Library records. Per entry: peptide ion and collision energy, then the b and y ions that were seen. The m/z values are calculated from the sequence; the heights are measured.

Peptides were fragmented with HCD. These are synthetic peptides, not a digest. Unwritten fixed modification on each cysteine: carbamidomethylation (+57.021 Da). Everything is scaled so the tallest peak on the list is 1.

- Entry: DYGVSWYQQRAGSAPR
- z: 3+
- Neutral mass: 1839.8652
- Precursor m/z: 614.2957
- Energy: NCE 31
mass/charge;I(rel);annotation
175.119;0.02;y1
272.172;0.02;y2
279.098;0.15;b2
336.119;0.23;b3
343.209;0.01;y3
357.704;0.01;y7 2+
421.733;0.02;y8 2+
430.241;0.01;y4
435.187;0.02;b4
485.762;0.05;y9 2+
487.262;0.02;y5
522.219;0.01;b5
558.299;0.02;y6
567.294;0.18;y10 2+
660.334;0.20;y11 2+
703.850;1.00;y12 2+
714.401;0.01;y7
753.384;0.11;y13 2+
781.895;0.60;y14 2+
863.426;0.01;y15 2+
$$$$

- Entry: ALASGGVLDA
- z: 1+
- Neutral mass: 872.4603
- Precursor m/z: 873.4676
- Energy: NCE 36
mass/charge;I(rel);annotation
185.128;1.00;b2
205.082;0.21;y2
256.166;0.33;b3
318.166;0.19;y3
343.198;0.11;b4
400.219;0.06;b5
457.241;0.31;b6
556.309;0.13;b7
$$$$

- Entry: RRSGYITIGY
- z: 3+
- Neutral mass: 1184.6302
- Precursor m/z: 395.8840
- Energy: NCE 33
mass/charge;I(rel);annotation
182.081;1.00;y1
229.135;0.02;b4 2+
239.103;0.24;y2
310.667;0.14;b5 2+
367.209;0.15;b6 2+
417.733;0.48;b7 2+
457.263;0.01;b4
474.275;0.06;b8 2+
502.785;0.14;b9 2+
620.326;0.04;b5
733.410;0.04;b6
834.458;0.03;b7
$$$$

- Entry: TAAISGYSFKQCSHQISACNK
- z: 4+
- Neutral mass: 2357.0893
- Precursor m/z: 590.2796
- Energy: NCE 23
mass/charge;I(rel);annotation
131.081;0.01;y2 2+
147.113;0.01;y1
173.092;0.26;b2
244.129;0.12;b3
357.213;0.02;b4
444.245;0.01;b5
479.232;0.01;y8 2+
565.596;0.01;y14 3+
579.255;0.01;y5
619.951;0.01;y15 3+
638.958;0.07;y16 3+
667.968;0.35;y17 3+
692.340;0.01;y6
699.988;0.01;b19 3+
705.663;0.24;y18 3+
729.342;1.00;y19 3+
730.840;0.01;y12 2+
753.021;0.12;y20 3+
804.375;0.01;y13 2+
820.398;0.01;y7
847.891;0.03;y14 2+
957.933;0.01;y16 2+
1001.449;0.04;y17 2+
$$$$

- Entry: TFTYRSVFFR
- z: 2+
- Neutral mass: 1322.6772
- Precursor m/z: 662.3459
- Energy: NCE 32
mass/charge;I(rel);annotation
175.119;1.00;y1
249.123;0.46;b2
322.187;0.14;y2
350.171;0.13;b3
406.232;0.06;y6 2+
469.256;0.12;y3
487.764;0.09;y7 2+
538.288;0.10;y8 2+
568.324;0.11;y4
611.822;0.11;y9 2+
655.356;0.47;y5
669.336;0.09;b5
855.436;0.18;b7
974.521;0.15;y7
1002.504;0.49;b8
1149.573;0.35;b9
$$$$

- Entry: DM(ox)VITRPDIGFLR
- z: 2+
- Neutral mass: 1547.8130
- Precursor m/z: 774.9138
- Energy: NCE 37
mass/charge;I(rel);annotation
175.119;0.57;y1
263.070;0.25;b2
288.203;0.09;y2
362.138;0.10;b3
487.283;0.21;y8 2+
492.293;0.08;y4
594.348;0.04;y10 2+
605.377;1.00;y5
643.883;0.11;y11 2+
717.400;0.04;y12 2+
720.404;0.03;y6
817.457;0.49;y7
944.451;0.12;b8
$$$$